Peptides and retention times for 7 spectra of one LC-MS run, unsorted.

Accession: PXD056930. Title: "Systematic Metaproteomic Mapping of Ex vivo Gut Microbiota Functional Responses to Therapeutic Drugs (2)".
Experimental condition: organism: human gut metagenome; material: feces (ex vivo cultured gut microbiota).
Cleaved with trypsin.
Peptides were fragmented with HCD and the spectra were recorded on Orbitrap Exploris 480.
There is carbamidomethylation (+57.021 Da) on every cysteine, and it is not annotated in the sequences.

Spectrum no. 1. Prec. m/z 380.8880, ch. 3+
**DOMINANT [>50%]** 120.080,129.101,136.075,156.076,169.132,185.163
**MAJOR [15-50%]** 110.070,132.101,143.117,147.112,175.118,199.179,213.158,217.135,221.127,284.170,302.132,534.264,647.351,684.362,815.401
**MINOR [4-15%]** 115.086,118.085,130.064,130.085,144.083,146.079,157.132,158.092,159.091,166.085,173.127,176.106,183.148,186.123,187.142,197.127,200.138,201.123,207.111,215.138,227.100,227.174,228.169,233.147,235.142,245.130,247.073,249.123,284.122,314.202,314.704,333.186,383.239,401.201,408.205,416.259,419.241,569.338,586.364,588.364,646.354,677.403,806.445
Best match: LVLMDSVVKH
Probability correct: 0.99
Interpreted peaks: imm H (110.070); y1 (156.076); a2 (185.163); b2 (213.158); DSV-18 internal (284.122); y2 (284.170); DSV internal (302.132); y3 (383.239); DSVV internal (401.201); y7^2 (408.205); y5 (569.338); y6 (684.362); y7 (815.401)
RT (min): 29.9

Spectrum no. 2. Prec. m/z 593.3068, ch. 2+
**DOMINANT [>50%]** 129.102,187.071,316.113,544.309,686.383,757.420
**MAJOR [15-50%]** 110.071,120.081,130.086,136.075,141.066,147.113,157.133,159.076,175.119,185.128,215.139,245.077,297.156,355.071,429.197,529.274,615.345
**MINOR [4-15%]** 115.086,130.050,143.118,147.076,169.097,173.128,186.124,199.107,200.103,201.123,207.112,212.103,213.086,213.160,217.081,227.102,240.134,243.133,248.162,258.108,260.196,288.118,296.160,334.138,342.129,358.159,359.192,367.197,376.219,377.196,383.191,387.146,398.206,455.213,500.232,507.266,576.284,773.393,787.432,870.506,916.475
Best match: ADELAAAPAQTK
Probability correct: 0.99
Interpreted peaks: y1-18 (129.102); y1-17 (130.086); y1 (147.113); LA-28 internal (157.133); a2 (159.076); AP internal (169.097); LA internal (185.128); b2 (187.071); AQ internal (200.103); EL-28 internal (215.139); DE-28 internal (217.081); AAP internal (240.134); EL internal (243.133); DE internal (245.077); y2 (248.162); a3 (288.118); PAQ internal (297.156); b3 (316.113); DEL internal (358.159); y3-17 (359.192); y3 (376.219); PAQT internal (398.206); b4 (429.197); b5 (500.232); y5 (544.309); y6 (615.345); y7 (686.383); y8 (757.420); y9 (870.506)
RT (min): 14.9

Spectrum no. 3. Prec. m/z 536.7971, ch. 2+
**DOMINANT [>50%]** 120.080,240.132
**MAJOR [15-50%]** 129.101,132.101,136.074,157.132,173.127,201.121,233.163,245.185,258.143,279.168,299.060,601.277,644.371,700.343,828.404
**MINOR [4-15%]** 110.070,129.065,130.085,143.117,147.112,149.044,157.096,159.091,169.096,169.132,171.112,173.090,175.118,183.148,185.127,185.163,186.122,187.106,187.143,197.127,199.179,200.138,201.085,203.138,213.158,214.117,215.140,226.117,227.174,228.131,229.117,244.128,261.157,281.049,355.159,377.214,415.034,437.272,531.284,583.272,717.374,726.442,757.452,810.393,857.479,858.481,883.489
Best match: KDELDVQLL
Probability correct: 0.99
Interpreted peaks: y1 (132.101); b2-18 (226.117); y2-18 (227.174); b2 (244.128); y2 (245.185); b3-18 (355.159); b5-18 (583.272); b5 (601.277); b6 (700.343); b7-18 (810.393); b7 (828.404)
RT (min): 40.5

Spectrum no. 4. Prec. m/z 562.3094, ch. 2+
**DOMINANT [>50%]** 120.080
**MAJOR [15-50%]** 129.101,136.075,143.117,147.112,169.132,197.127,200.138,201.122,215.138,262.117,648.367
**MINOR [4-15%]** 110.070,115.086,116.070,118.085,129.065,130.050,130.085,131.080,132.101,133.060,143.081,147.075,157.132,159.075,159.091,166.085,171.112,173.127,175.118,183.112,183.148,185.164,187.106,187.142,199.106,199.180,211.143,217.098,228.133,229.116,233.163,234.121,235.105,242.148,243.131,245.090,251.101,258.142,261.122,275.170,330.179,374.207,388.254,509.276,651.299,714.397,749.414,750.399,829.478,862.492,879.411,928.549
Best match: FNITPYLQK
Probability correct: 0.99
Interpreted peaks: imm F (120.080); y1-18 (129.101); y1-17 (130.085); imm Y (136.075); y1 (147.112); a2 (234.121); b2-17 (245.090); y2-17 (258.142); b2 (262.117); y2 (275.170); PYL internal (374.207); y3 (388.254); y5 (648.367); y6 (749.414); y7 (862.492)
RT (min): 38.6

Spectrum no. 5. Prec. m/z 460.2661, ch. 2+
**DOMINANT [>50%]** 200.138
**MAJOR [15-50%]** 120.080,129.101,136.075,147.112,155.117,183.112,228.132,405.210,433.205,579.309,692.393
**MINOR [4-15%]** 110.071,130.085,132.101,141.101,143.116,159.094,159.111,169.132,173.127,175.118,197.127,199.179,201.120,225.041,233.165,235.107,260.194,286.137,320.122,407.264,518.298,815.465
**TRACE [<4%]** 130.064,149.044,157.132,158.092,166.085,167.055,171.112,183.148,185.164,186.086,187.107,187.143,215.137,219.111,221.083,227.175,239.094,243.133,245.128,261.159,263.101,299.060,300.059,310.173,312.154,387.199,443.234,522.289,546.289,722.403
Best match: NILGDFIK
Probability correct: 0.99
Interpreted peaks: imm F (120.080); y1-18 (129.101); y1-17 (130.085); LG-28 internal (143.116); y1 (147.112); LG internal (171.112); IL-28 internal (199.179); a2 (200.138); IL internal (227.175); b2 (228.132); FI-28 internal (233.165); DF-28 internal (235.107); y2 (260.194); FI internal (261.159); DF internal (263.101); LGD internal (286.137); GDF internal (320.122); y3 (407.264); LGDF internal (433.205); y4 (522.289); y5 (579.309); y6 (692.393)
RT (min): 45.4

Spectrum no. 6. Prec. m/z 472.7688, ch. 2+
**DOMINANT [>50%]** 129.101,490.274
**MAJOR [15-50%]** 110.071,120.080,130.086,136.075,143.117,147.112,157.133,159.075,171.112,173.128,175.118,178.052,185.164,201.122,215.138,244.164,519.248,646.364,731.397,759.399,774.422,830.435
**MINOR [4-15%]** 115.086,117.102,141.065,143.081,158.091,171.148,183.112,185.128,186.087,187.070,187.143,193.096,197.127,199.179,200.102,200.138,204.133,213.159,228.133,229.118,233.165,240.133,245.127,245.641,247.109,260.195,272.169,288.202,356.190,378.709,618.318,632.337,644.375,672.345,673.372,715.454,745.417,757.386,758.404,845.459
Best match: VAQGVPFAR
Probability correct: 0.99
Interpreted peaks: imm F (120.080); a2 (143.117); y1-17 (158.091); b2 (171.112); y1 (175.118); y4^2 (245.641); b4 (356.190); y4 (490.274); y6 (646.364); y7 (774.422); y8 (845.459)
RT (min): 22.8

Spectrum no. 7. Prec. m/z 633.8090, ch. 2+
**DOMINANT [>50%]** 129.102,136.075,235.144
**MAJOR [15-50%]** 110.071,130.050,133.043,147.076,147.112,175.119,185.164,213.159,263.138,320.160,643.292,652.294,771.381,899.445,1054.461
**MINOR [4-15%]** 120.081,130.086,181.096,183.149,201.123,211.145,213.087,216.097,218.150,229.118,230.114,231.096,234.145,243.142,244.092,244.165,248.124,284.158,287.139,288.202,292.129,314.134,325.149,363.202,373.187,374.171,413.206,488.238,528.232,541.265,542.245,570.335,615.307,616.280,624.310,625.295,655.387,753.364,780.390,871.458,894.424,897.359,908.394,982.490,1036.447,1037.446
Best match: VLCNKPYSGTQ
Probability correct: 0.99
Interpreted peaks: y1-17 (130.050); imm C(cam) (133.043); imm Y (136.075); y1 (147.076); a2 (185.164); b2 (213.159); y2-18 (230.114); y2-17 (231.096); y2 (248.124); b3 (373.187); y4-18 (374.171); p-17^2 (625.295); y6 (652.294); y7 (780.390); y8 (894.424); y9-18 (1036.447); y9-18 M+1 (1037.446); y9 (1054.461)
RT (min): 14.0